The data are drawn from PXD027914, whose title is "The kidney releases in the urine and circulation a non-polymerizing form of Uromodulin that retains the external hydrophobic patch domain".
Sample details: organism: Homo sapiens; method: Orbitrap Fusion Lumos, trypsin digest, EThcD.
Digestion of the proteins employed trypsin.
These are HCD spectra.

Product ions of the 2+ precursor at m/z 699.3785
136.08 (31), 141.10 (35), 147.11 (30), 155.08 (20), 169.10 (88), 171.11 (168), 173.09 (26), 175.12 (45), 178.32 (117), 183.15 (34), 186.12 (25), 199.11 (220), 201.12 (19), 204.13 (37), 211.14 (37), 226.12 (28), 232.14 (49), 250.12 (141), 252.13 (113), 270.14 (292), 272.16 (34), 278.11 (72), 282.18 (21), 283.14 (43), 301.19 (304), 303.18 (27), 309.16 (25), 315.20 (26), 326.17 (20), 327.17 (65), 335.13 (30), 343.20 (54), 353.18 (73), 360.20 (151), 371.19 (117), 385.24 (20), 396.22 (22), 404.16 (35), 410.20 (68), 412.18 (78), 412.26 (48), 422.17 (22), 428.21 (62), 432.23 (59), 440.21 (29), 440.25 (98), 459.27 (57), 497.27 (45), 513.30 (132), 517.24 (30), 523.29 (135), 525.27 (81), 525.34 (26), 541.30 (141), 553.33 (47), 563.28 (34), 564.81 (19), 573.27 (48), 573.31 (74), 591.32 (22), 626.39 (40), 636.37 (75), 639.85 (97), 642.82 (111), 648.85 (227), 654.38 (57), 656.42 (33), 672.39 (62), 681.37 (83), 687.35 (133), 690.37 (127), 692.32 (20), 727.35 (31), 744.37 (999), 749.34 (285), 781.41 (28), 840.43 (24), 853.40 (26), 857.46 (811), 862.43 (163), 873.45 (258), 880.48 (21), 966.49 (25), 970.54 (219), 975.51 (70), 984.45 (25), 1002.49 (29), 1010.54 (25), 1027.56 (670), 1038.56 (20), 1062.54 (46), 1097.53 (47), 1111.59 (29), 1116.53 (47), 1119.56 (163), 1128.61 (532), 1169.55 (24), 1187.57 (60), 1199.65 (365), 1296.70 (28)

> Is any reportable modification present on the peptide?
No reportable modification.

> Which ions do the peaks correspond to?
175.12 is y1 +R; 232.14 is y2 +G; 303.18 is y3 +A; 360.20 is y4 +G; 459.27 is y5 +V; 573.31 is y6 +N; 687.35 is y7 +N; 744.37 is y8 +G; 857.46 is y9 +L; 970.54 is y10 +L; 1027.56 is y11 +G; 1128.61 is y12 +T; 564.81 is y12²⁺; 1199.65 is y13 +A; 1296.70 is y14 +P; 648.85 is y14²⁺; 199.11 is b2 +TP; 270.14 is b3 +A; 371.19 is b4 +T; 428.21 is b5 +G; 541.30 is b6 +L; 654.38 is b7 +L; 1038.56 is b11; 727.35 is y8-NH3; 840.43 is y9-NH3; 1010.54 is y11-NH3; 1111.59 is y12-NH3; 591.32 is y13-H2O²⁺; 639.85 is y14-H2O²⁺; 252.13 is b3-H2O; 353.18 is b4-H2O; 410.20 is b5-H2O; 523.29 is b6-H2O; 636.37 is b7-H2O; 171.11 is a2; 343.20 is a4; 513.30 is a6; 626.39 is a7; 690.37 is precursor-H2O²⁺; 141.10 is internal-PA-CO; 155.08 is internal-AT-H2O; 169.10 is internal-PA; 173.09 is internal-AT; 272.16 is internal-TGL; 327.17 is internal-PATG; 385.24 is internal-TGLL; 440.25 is internal-PATGL; 553.33 is internal-PATGLL

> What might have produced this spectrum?
TPATGLLGNNVGAGR
Estimated confidence: 0.99
Other possibilities: nothing close
Probably mixed in: LPANEPGSSIMPGK/2 at m/z 699.36, with 147.11 is y1; 204.13 is y2; 211.14 is b2; 282.18 is b3; 301.19 is y3; 396.22 is b4; 432.23 is y4; 525.27 is b5; 853.40 is b9; 873.45 is y9; 966.49 is b10; 1002.49 is y10; 1097.53 is b11; 1116.53 is y11; 1187.57 is y12